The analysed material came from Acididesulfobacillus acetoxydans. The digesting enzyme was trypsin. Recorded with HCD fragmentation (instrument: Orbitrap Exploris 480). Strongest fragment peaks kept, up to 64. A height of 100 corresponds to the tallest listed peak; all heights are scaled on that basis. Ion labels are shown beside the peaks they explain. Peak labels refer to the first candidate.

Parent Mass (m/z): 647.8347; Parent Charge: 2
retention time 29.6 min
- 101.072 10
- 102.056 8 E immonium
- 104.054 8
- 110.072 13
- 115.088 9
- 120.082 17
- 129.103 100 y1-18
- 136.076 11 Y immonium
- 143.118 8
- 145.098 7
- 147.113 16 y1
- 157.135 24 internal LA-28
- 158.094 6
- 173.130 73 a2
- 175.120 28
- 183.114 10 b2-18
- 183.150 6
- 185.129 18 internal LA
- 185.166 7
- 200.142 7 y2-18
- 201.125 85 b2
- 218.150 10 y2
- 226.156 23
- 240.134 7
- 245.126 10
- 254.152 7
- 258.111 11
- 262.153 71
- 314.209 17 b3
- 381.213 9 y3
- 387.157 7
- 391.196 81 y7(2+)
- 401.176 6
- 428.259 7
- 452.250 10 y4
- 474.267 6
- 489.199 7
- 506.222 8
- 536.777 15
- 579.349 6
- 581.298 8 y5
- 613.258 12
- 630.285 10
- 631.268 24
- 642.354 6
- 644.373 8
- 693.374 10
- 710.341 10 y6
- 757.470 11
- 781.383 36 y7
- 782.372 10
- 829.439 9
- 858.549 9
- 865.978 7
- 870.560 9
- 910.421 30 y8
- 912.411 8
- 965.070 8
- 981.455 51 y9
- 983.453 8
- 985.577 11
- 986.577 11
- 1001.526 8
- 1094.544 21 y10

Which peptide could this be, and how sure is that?
SLLAEAEEAYAK
Match probability: 99%
Not ruled out: none

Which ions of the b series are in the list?
b2 and b3.

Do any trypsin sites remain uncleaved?
No missed cleavages.

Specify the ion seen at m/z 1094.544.
At m/z 1094.544 the ion is y10, which denotes the last 10 residues (LAEAEEAYAK), charge 1+.